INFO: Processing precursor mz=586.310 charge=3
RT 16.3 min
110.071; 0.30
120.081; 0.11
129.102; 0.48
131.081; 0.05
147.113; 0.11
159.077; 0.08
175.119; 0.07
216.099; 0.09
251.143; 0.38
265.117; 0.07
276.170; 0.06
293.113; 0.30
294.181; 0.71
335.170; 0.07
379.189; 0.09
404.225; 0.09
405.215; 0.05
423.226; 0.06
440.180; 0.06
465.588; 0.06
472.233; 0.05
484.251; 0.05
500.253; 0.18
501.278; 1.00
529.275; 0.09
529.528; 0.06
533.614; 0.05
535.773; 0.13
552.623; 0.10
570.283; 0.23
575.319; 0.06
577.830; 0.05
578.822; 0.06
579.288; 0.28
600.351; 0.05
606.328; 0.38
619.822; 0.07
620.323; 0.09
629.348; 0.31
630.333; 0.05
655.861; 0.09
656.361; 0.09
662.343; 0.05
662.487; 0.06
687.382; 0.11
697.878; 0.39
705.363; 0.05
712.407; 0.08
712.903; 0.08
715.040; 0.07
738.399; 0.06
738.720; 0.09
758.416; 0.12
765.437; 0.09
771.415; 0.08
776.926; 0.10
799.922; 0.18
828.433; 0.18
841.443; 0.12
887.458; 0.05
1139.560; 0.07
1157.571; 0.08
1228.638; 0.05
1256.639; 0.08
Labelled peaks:
175.119: y1 +R
276.170: y2 +T
404.225: y4 +AG
501.278: y5 +P
251.143: y5^2
600.351: y6 +V
687.382: y7 +S
758.416: y8 +A
887.458: y9 +E
578.822: y11^2 +RI
629.348: y12^2 +T
697.878: y13^2 +H
771.415: y14^2 +F
799.922: y15^2 +G
828.433: y16^2 +G
552.623: y16^3
159.077: b2 +TG
216.099: b3 +G
379.189: b7^2
500.253: b9^2 +IE
535.773: b10^2 +A
1157.571: b11 +S
579.288: b11^2
1256.639: b12 +V
484.251: y5-17
1139.560: b11-18
570.283: b11-18^2
619.822: b12-18^2
131.081: a2
1228.638: a12
110.071: immonium H
120.081: immonium F
620.323: b12-18^2 M+1
Interpretation: TGGFHTRIEASVPAGTR
Reliability: 99%
Alternative assignments: nothing close
Mods: none; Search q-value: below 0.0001; Organism: Akkermansia muciniphila; Neutral mass: 1755.908 Da

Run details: The sample originates from Akkermansia muciniphila ATCC BAA-835. Conditions of this sample: strain: MucT (ATCC BAA-835); material: cells; medium: basal medium; treatment: vehicle control; time: 21 h. Digestion enzyme: trypsin. Precursors were fragmented using HCD; instrument: Orbitrap Exploris 480.